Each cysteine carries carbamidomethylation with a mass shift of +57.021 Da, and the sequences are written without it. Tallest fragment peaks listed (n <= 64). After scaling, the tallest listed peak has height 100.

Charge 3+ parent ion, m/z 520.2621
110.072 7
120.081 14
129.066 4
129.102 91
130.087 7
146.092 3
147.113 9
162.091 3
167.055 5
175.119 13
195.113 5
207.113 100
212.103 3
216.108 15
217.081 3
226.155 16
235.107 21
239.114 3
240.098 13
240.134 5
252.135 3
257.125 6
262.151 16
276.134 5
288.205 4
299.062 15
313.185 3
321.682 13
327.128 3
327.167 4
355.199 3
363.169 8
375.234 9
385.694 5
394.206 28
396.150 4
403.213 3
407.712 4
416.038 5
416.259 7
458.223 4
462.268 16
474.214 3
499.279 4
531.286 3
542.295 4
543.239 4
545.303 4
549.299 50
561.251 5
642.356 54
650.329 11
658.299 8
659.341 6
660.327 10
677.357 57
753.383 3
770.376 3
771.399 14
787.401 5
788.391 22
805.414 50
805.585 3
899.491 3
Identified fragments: none made
Peptide candidates: unidentified
Neutral mass: 1557.764 Da

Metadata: The sample derives from Homo sapiens. Proteins were cut into peptides with trypsin.